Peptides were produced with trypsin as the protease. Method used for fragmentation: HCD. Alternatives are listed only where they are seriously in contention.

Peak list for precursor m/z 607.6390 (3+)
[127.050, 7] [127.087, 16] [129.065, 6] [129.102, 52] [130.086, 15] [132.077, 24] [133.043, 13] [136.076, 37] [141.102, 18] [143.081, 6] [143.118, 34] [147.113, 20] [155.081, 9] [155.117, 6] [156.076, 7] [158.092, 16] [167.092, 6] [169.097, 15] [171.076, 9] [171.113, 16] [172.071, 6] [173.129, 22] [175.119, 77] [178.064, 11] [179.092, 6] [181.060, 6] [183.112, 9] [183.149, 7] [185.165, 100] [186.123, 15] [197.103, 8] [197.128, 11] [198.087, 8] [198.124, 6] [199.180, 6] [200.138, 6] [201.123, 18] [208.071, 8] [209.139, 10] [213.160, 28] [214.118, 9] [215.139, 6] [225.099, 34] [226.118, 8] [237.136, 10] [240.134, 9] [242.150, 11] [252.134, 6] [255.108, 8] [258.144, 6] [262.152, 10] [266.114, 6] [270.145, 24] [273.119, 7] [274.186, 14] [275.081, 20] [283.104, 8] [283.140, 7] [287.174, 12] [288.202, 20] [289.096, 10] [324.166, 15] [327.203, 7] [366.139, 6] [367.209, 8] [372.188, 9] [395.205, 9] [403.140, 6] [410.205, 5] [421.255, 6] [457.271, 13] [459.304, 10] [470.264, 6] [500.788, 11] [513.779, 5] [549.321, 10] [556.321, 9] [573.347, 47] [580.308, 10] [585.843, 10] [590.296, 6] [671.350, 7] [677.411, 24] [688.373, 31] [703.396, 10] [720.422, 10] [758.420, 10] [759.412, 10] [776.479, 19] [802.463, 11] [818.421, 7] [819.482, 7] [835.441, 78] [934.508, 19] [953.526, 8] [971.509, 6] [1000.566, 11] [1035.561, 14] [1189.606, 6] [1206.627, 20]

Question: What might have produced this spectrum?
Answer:
1. IVNC(+57.02)QGNTVFDNK(+57.02)VR, probability 90%

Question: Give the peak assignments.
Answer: 133.043 is immonium C(cam); 158.092 is y1-NH3; 175.119 is y1; 185.165 is a2; 213.160 is b2; 255.108 is internal GNT-H2O; 273.119 is internal GNT; 274.186 is y2; 287.174 is y4²⁺; 327.203 is b3; 372.188 is internal GNTV; 403.140 is internal NC(+57.02)Q; 459.304 is y3; 556.321 is y4-NH3; 573.347 is y4; 671.350 is y5-NH3; 688.373 is y5; 818.421 is y6-NH3; 835.441 is y6; 934.508 is y7; 1035.561 is y8; 1189.606 is y10-NH3; 1206.627 is y10

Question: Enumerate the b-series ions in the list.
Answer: b2 and b3.